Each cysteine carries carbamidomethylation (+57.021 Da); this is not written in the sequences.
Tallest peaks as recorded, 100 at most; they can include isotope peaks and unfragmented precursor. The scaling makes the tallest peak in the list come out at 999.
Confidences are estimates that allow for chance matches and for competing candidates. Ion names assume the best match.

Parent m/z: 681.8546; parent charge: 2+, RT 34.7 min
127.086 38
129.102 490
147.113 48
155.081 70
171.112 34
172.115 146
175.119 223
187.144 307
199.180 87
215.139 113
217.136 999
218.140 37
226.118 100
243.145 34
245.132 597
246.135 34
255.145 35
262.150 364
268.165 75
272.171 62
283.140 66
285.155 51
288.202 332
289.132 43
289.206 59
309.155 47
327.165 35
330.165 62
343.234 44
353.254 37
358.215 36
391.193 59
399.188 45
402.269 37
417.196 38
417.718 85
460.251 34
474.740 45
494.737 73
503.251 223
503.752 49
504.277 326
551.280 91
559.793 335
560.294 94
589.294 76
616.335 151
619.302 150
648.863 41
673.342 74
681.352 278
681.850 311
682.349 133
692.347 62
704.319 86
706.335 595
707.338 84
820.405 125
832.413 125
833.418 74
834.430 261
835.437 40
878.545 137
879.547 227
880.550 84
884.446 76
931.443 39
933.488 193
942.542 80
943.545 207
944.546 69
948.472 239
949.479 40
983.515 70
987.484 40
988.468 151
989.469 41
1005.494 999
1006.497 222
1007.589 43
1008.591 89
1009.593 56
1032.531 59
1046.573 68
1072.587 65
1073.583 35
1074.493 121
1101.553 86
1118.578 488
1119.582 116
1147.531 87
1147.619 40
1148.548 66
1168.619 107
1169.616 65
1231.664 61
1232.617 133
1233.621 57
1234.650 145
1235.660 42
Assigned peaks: 175.119 y1, 262.150 y2, 391.193 y3, 504.277 y4, 619.302 y5, 706.335 y6, 834.430 y7, 417.718 y7^2+, 948.472 y8, 474.740 y8^2+, 1005.494 y9, 503.251 y9^2+, 1118.578 y10, 559.793 y10^2+, 1231.664 y11, 616.335 y11^2+, 245.132 b2, 358.215 b3, 1101.553 b10, 551.280 b10^2+, 931.443 y8-NH3, 987.484 y9-H2O, 988.468 y9-NH3, 494.737 y9-NH3^2+, 217.136 a2, 673.342 prec-NH3^2+, 681.850 prec^2+, 171.112 IG internal, 243.145 NK internal, 285.155 IGN internal, 218.140 a2 M+1, 246.135 b2 M+1, 503.752 y9^2+ M+1, 560.294 y10^2+ M+1, 682.349 prec^2+ M+1, 707.338 y6 M+1, 835.437 y7 M+1, 949.479 y8 M+1, 989.469 y9-NH3 M+1, 1006.497 y9 M+1, 1119.582 y10 M+1
Top hit: MLIGNKSDLESR, very strong
Modified residues: none
Precursor error: -1.9 ppm
Bond coverage: 11 of 11
Probable co-eluting peptide: TIDSIKDEGDLR (2+, m/z 681.35): 215.139 b2, 288.202 y2, 330.165 b3, 417.196 b4, 460.251 y4, 589.294 y5, 704.319 y6, 832.413 y7, 1032.531 y9, 1074.493 b10

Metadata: The specimen is from Homo sapiens. The sample: clinical group: histologically normal; time: fetal; material: liver; extract: basic reversed-phase peptide fractionation; method: basic reversed-phase fractionation, LTQ Orbitrap Elite; fraction: 06. The peptide ions were fragmented by HCD.